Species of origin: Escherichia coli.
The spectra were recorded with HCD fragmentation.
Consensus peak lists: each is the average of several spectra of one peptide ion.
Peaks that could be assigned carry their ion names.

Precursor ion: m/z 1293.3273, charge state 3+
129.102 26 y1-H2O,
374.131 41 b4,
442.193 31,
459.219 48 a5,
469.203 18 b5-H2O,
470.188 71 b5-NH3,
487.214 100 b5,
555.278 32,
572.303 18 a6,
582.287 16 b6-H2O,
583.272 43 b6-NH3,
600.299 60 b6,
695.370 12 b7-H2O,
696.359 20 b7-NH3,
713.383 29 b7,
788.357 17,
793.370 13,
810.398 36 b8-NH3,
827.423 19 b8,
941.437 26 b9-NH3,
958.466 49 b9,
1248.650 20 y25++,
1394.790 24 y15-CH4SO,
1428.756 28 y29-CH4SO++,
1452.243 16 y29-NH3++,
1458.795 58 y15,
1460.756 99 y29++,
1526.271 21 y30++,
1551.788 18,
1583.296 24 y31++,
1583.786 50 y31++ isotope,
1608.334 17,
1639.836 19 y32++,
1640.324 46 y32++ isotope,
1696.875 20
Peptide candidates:
1) SGDNIILNMPNNVTFDSSSATLKPAGANTLTGVAM[Oxidation]VLK (prob. 60%)